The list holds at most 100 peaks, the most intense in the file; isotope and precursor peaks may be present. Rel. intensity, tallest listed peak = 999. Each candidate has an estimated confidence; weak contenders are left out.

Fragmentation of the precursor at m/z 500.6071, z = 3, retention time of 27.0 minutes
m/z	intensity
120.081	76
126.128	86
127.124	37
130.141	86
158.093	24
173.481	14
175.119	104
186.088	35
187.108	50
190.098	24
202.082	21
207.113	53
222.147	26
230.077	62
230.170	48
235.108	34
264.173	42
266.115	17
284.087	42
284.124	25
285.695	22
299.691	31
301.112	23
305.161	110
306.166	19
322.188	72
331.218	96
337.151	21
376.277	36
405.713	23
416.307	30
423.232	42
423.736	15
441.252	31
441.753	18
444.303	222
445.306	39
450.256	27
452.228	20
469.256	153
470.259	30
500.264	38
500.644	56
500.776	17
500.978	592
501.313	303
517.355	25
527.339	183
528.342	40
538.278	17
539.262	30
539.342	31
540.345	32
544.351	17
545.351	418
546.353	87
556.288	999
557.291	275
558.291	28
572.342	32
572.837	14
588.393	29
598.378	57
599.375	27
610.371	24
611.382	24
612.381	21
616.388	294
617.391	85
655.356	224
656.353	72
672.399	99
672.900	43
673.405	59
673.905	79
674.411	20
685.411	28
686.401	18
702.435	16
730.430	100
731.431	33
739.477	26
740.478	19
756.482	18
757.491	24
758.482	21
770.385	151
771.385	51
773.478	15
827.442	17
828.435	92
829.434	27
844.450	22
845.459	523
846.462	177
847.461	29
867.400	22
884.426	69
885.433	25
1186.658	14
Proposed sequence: [TMT6plex]-TLTANDVSFFR
Confidence: very high, 99%
Modifications: a TMT 6/10/11-plex tag on the N-terminus; Molecular formula: C65[13C]4H107N16[15N]O20; Share of listed intensity explained: 71%; Cleavages seen: 10 of 10; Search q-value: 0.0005; From protein: Pherophorin domain-containing protein (CHLRE_12g551552v5, A0A2K3D739); Residues: 205-215; Neutral mass: 1498.799 Da
Identified fragments: [(556.288, "y4"), (845.459, "b6"), (545.351, "b3"), (616.388, "b4"), (557.291, "y4 isotope"), (655.356, "y5"), (444.303, "b2"), (527.339, "b3-H2O"), (846.462, "b6 isotope"), (469.256, "y3"), (770.385, "y6"), (305.161, "y2-NH3"), (175.119, "y1"), (730.430, "b5"), (331.218, "b1"), (828.435, "b6-NH3"), (546.353, "b3 isotope"), (130.141, "reporter"), (126.128, "reporter"), (617.391, "b4 isotope"), (120.081, "Imm-F"), (322.188, "y2"), (884.426, "y7"), (230.077, "internal ND"), (598.378, "b4-H2O"), (207.113, "internal SF-CO"), (771.385, "y6 isotope"), (187.108, "internal VS"), (230.170, "cleaved tag"), (528.342, "b3-H2O isotope"), (445.306, "b2 isotope"), (127.124, "reporter"), (186.088, "internal AN"), (235.108, "internal SF"), (731.431, "b5 isotope"), (470.259, "y3 isotope"), (416.307, "a2"), (539.262, "y4-NH3"), (588.393, "a4"), (847.461, "b6 2nd isotope"), (558.291, "y4 2nd isotope"), (829.434, "b6-NH3 isotope"), (885.433, "y7 isotope"), (517.355, "a3"), (158.093, "y1-NH3"), (301.112, "internal AND"), (867.400, "y7-NH3"), (202.082, "internal ND-CO"), (452.228, "y3-NH3"), (306.166, "y2-NH3 isotope"), (538.278, "y4-H2O"), (827.442, "b6-H2O"), (702.435, "a5")]

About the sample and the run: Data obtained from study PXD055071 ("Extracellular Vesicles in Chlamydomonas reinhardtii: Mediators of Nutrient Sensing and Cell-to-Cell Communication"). The sample analysed here came from Chlamydomonas reinhardtii. Conditions of this sample: material: extracellular vesicles from culture medium. Digestion protease: trypsin. The fragmentation method was HCD, and the measurements were made on Orbitrap Fusion.